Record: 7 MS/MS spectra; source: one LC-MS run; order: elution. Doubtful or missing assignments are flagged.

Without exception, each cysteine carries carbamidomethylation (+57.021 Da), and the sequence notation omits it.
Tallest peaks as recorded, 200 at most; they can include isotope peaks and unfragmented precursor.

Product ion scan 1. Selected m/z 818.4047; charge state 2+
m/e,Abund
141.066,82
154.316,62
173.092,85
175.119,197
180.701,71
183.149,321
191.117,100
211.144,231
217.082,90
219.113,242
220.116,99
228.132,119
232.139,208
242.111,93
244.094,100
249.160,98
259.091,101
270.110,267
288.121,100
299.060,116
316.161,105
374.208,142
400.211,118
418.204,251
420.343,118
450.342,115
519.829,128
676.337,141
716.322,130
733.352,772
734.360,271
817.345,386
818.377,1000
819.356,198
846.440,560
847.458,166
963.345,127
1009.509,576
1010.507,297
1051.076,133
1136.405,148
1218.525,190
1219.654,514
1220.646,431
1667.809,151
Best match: ASEEPLYLGNAGTASR (prob. 0.90)
Ion assignments: y8 (733.352), y10 (1009.509), y9 (846.440), y12 (1219.654), internal PL-CO (183.149), y10 iso1 (1010.507), y8 iso1 (734.360), b3-H2O (270.110), internal PL (211.144), y1 (175.119), internal PLY (374.208), y7 (676.337), y8-NH3 (716.322), y3-NH3 (316.161), internal EE (259.091), b3 (288.121), internal SE (217.082), internal TA (173.092), b2-H2O (141.066)

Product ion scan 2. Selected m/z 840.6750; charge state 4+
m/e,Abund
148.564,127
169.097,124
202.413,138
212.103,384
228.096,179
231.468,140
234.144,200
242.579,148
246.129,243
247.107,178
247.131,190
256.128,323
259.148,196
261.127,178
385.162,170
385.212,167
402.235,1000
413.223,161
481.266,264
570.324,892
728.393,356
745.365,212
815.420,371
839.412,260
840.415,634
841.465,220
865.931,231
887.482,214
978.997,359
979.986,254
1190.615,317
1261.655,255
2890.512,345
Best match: SKPSSSNSGSKEPTIELLNPNFSAASSAPAPASK isolated at M+1 (prob. 0.60)
Ion assignments: y4 (402.235), y6 (570.324), internal NP (212.103), y9 (815.420), b19++ (978.997), y8 (728.393), internal SAP (256.128), y2 (234.144), y4-NH3 (385.212), internal AP (169.097)

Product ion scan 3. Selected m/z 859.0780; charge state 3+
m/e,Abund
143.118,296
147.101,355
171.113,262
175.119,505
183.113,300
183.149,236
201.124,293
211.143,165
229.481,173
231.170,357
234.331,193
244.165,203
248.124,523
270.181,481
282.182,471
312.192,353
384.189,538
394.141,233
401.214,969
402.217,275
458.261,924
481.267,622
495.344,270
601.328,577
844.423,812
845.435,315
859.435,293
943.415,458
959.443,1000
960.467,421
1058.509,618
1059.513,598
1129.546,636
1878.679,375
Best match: VTVAPTSGAATNGDAMAVDNESLPER isolated at M+2 (prob. 0.85)
Ion assignments: y8 (959.443), y3 (401.214), y7 (844.423), y10 (1129.546), y9 (1058.509), y9 iso1 (1059.513), y5 (601.328), y3-NH3 (384.189), y1 (175.119), b3-H2O (282.182), b2-H2O (183.113), internal VA-CO (143.118), b2 (201.124), y3 iso1 (402.217), internal VA (171.113), internal LP-CO (183.149), internal LP (211.143)

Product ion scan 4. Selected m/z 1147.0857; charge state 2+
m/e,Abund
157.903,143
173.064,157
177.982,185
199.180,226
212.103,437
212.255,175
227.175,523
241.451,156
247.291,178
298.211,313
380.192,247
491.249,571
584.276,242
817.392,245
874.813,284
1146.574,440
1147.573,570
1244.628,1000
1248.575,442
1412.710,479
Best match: LLAVDGTPNPAPAAEGASAVN(deam)GTAK (prob. 0.50)
Ion assignments: y14 (1244.628), y5 (491.249), b2 (227.175), y16 (1412.710), internal PN (212.103), b3 (298.211), a2 (199.180)

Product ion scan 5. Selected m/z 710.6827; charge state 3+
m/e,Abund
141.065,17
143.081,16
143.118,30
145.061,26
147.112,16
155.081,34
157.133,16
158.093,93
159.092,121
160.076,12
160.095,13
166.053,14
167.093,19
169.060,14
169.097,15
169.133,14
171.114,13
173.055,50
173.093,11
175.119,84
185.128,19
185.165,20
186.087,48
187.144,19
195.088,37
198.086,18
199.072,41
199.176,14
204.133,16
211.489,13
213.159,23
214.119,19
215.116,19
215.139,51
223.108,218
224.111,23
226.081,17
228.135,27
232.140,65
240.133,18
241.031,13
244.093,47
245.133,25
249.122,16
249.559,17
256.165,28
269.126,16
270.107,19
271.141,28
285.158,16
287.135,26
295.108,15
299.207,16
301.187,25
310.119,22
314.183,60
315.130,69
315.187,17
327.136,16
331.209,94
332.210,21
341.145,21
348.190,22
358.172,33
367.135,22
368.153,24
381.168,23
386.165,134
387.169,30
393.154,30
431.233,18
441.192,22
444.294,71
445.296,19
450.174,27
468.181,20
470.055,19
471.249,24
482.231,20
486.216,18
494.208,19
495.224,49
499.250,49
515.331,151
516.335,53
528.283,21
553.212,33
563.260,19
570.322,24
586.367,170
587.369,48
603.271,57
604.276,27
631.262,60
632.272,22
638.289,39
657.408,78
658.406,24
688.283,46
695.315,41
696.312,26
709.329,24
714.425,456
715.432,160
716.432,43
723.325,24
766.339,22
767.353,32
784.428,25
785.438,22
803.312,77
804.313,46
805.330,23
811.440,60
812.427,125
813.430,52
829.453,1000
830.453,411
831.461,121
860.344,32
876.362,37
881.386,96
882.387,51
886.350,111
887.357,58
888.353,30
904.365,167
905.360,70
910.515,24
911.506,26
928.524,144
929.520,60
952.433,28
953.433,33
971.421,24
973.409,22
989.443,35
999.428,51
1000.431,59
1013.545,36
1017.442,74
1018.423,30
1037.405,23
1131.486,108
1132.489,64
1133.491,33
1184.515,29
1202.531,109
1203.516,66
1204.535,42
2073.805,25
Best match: SYWGHGDTINAVN(deam)GAAAIVGR (prob. 0.90)
Ion assignments: y9 (829.453), y8 (714.425), y9 iso1 (830.453), a2 (223.108), y6 (586.367), b8 (904.365), y8 iso1 (715.432), y5 (515.331), y10 (928.524), y9-NH3 (812.427), W immonium (159.092), y9 iso2 (831.461), b8-H2O (886.350), b11 (1202.531), b10 (1131.486), y3 (331.209), y1-NH3 (158.093), y1 (175.119), y7 (657.408), b7 (803.312), b9 (1017.442), y4 (444.294), b8 iso1 (905.360), internal N(deam)GAA (315.130), y2 (232.140), b10 iso1 (1132.489), y3-NH3 (314.183), b5 (631.262), y10 iso1 (929.520), b9-H2O iso1 (1000.431), b8-H2O iso1 (887.357), a5 (603.271), y5 iso1 (516.335), y9-NH3 iso1 (813.430), internal TI (215.139), b9-H2O (999.428), internal GD (173.055), y6 iso1 (587.369), internal NA (186.087), internal N(deam)GA (244.093), b7 iso1 (804.313), b6 (688.283), y8 iso2 (716.432), a8 (876.362), internal GH (195.088), a9 (989.443), b10 iso2 (1133.491), b8-H2O iso2 (888.353), internal AV-CO (143.118), b7-H2O++ (393.154), b11-H2O (1184.515), internal GAAA (271.141), internal AAI (256.165), internal IN (228.135), a5 iso1 (604.276), internal GD-CO (145.061), y7 iso1 (658.406), internal IV (213.159), a2 iso1 (224.111), internal WGH (381.168), internal GHGD (367.135), y3 iso1 (332.210), internal IV-CO (185.165), b4 (494.208), internal GH-CO (167.093), y2-NH3 (215.116), internal TI-CO (187.144), y4 iso1 (445.296), internal AI (185.128), internal AAA (214.119), y3-NH3 iso1 (315.187), internal AA (143.081), internal AI-CO (157.133), internal NAV (285.158), W immonium iso1 (160.095), internal AV (171.114)

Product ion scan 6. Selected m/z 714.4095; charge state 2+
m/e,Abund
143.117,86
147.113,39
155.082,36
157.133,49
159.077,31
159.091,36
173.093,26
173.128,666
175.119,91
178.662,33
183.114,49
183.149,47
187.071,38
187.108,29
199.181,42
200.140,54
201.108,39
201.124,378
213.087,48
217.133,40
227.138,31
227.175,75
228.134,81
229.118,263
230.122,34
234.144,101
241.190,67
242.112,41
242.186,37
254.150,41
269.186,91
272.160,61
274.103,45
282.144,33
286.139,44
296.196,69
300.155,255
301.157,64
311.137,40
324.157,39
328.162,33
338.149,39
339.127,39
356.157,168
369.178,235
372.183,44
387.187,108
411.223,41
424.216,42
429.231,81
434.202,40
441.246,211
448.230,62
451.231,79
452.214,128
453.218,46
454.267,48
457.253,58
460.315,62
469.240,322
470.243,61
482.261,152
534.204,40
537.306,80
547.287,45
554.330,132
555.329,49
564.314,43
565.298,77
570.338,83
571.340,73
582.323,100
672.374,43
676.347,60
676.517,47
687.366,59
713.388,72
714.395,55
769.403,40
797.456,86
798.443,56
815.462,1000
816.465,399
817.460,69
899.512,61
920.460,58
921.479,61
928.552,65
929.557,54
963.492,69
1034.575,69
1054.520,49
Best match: SILDALPGSNLLSK (prob. 0.99)
Ion assignments: y8 (815.462), a2 (173.128), y8 iso1 (816.465), b2 (201.124), internal PGSNL (469.240), internal LDA (300.155), internal PGSN (356.157), b5-H2O (482.261), y2 (234.144), internal PGSNLL (582.323), y8-H2O (797.456), b4 (429.231), b3-H2O (296.196), y9 (928.552), internal LDA iso1 (301.157), y4 (460.315), internal PGSNL iso1 (470.243), y8-NH3 (798.443), y9 iso1 (929.557), b2-H2O (183.114), b4-H2O (411.223), internal PGS (242.112), y1 (147.113)

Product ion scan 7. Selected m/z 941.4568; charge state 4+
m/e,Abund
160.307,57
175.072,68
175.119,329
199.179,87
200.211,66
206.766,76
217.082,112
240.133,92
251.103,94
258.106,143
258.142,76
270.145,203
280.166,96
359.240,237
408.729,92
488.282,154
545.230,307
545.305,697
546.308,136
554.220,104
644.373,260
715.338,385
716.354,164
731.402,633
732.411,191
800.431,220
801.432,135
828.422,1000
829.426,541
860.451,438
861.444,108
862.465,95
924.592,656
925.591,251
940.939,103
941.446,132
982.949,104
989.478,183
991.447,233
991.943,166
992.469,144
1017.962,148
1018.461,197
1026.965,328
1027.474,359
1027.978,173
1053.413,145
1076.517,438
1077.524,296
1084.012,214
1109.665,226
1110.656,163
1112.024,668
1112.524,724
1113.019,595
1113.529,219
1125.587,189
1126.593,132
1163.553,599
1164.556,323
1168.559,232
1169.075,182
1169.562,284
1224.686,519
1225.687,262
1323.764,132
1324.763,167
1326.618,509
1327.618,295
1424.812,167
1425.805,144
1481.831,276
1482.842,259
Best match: SDRADGLIPTVVCDEHDTALGLVYSSEESVGEALR isolated at M+2 (prob. 0.99)
Ion assignments: b8 (828.422), b21++ iso1 (1112.524), y5 (545.305), b21++ (1112.024), y7 (731.402), y11 (1163.553), b21++ iso2 (1113.019), b8 iso1 (829.426), y12 (1326.618), y8 (860.451), y10 (1076.517), b7 (715.338), b19++ iso1 (1027.474), y1 (175.119), b19++ (1026.965), y11 iso1 (1164.556), b5 (545.230), y10 iso1 (1077.524), y12 iso1 (1327.618), y6 (644.373), y3 (359.240), b18++ (991.447), b22++ (1168.559), b21++ iso3 (1113.529), b19-H2O++ iso1 (1018.461), y7 iso1 (732.411), b11 (1125.587), y9 (989.478), b19++ iso2 (1027.978), b18++ iso1 (991.943), y4 (488.282), b19-H2O++ (1017.962), internal GEA (258.106), y5 iso1 (546.308), b11 iso1 (1126.593), internal DT (217.082), b18-NH3++ (982.949), internal YS (251.103), a2 (175.072)

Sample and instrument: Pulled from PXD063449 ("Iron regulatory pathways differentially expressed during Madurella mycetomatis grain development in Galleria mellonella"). The material is from Madurella mycetomatis. Mycelia grown 7 days in iron-deplete medium, ground in liquid nitrogen, SDS lysis, FASP tryptic digest; 250 ng peptides on Dionex RSLCnano with Q Exactive, 2 h 13 min gradient, Top15 DDA; Proteome Discoverer search. Recorded for this sample: strain: MM55; material: mycelia; treatment: iron limitation; time: 7 days; medium: iron-deplete yeast nitrogen base with glucose and glutamine, pH 6.5; extract: SDS lysate, FASP tryptic digest. Proteins were digested with trypsin. Spectra were acquired by HCD fragmentation; the instrument was Q Exactive.